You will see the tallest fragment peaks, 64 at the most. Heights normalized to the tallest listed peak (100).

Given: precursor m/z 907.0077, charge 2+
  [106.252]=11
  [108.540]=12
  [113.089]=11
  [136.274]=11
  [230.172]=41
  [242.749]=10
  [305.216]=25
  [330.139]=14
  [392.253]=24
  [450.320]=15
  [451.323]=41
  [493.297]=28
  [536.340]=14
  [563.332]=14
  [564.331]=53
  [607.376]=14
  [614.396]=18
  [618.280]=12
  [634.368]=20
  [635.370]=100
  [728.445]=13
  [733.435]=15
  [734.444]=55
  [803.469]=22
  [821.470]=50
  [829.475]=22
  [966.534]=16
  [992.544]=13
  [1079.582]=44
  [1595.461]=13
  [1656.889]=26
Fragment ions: 451.323 is y1 +K[TMTpro], 614.396 is y2 +Y, 728.445 is y3 +N, 829.475 is y4 +T, 992.544 is y5 +Y, 1079.582 is y6 +S, 392.253 is b1 +[TMTpro]-S, 493.297 is b2 +T, 564.331 is b3 +A, 635.370 is b4 +A, 734.444 is b5 +V, 821.470 is b6 +S, 803.469 is b6-H2O, 966.534 is b7-H2O, 536.340 is a3, 607.376 is a4, 305.216 is intact tag
Possible peptides:
  [TMTpro]-STAAVSYTNYK[TMTpro]	firm, 99%
Modified residues: a TMTpro tag on the N-terminus and a TMTpro tag on K11 | Chemical formula: C69[13C]14H131N15[15N]4O25 | Explained intensity: 71% | Cleavages seen: 10 of 10 | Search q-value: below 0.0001 | From protein: Disks large-associated protein 2 (Dlgap2, Q8BJ42) | Location: 604-614 | Protein's organism: Mus musculus | Neutral mass: 1812.001 Da

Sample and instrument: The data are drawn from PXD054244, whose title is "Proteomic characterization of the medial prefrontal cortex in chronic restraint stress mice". The analysed material came from Mus musculus. The sample: material: medial prefrontal cortex. Proteolysis was carried out with trypsin. Recorded on Orbitrap Fusion Lumos.